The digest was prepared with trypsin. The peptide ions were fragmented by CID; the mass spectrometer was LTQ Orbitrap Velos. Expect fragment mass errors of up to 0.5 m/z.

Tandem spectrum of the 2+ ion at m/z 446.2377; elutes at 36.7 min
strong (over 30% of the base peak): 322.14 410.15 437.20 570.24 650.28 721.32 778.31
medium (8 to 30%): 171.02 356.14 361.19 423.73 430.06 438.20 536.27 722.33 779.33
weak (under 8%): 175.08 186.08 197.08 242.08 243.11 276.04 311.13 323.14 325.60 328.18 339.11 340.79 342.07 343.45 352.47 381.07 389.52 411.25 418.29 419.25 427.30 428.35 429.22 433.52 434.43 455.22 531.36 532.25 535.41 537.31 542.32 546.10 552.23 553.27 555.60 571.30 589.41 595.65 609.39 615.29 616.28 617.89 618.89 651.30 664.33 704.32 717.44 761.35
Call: LGANVDFR
Match confidence: confident, 99%
Could also be: none
Elemental formula: C39H62N12O12
Precursor mass error: -0.2 ppm
Explained intensity: 54%
Backbone bonds with an ion: 7 of 7
Measured neutral mass: 890.461 Da
Order taken from the database: none
Labelled peaks:
171.02 b2
175.08 y1
242.08 b3
322.14 y2
339.11 b4-NH3
356.14 b4
361.19 y6 2+
455.22 b5
536.27 y4
537.31 y4 isotope
552.23 b6-H2O
553.27 b6-NH3
570.24 b6
571.30 b6 isotope
650.28 y5
651.30 y5 isotope
721.32 y6
722.33 y6 isotope
778.31 y7
779.33 y7 isotope